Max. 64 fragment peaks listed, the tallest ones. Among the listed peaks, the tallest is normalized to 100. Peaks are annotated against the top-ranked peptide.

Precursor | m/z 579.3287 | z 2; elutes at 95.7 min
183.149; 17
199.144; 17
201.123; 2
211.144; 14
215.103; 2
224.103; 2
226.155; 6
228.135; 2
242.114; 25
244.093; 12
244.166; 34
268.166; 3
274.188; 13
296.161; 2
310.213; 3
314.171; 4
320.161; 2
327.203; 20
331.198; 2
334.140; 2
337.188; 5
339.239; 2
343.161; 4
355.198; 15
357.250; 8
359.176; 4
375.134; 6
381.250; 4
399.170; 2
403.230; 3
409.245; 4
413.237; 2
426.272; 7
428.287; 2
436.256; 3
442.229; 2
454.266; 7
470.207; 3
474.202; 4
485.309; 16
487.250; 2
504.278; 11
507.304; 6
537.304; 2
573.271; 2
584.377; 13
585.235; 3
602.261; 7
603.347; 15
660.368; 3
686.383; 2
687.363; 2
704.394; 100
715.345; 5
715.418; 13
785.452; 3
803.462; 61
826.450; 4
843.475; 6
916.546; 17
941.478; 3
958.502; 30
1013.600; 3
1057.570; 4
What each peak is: 274.19 = y2 | 403.23 = y3 | 504.28 = y4 | 603.35 = y5 | 704.39 = y6 | 803.46 = y7 | 916.55 = y8 | 1013.60 = y9 | 507.30 = y9++ | 242.11 = b3 | 355.20 = b4 | 454.27 = b5 | 487.25 = y4-NH3 | 686.38 = y6-H2O | 687.36 = y6-NH3 | 785.45 = y7-H2O | 224.10 = b3-H2O | 337.19 = b4-H2O | 436.26 = b5-H2O | 537.30 = b6-H2O | 327.20 = a4 | 426.27 = a5 | 183.15 = PL-CO internal | 201.12 = VT internal | 211.14 = PL internal | 268.17 = GPL internal | 310.21 = PLV internal
Assignment: SGPLVTVTEVR (near certain)
Mods: none | Intensity explained: 60% | From protein: Ribosome-binding factor A (rbfA, Q8KFT0) | Organism: Chlorobaculum tepidum | Neutral mass: 1156.643 Da | Order taken from the database: S1-G2, V10-R11
Further peaks fit a co-eluting peptide: VVDQMVGALPK/2 at m/z 578.82, with 199.14 = b2 | 244.17 = y2 | 314.17 = b3 | 357.25 = y3 | 428.29 = y4 | 442.23 = b4 | 485.31 = y5 | 573.27 = b5 | 584.38 = y6 | 715.42 = y7 | 843.48 = y8 | 958.50 = y9 | 1057.57 = y10

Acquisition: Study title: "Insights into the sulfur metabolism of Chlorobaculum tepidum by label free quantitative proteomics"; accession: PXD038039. The sample material stems from Chlorobaculum tepidum TLS. Lysis in S-TRAP buffer, TCEP/IAA, S-TRAP digestion, C18 desalting; nanoLC (C18, 45 min gradient for globules, 180 min for cells) on Orbitrap Fusion Lumos, DDA, HCD. Recorded for this sample: material: whole cell lysate; time: 40 hours post incubation. Protease for the digest: trypsin. Precursor fragmentation: HCD.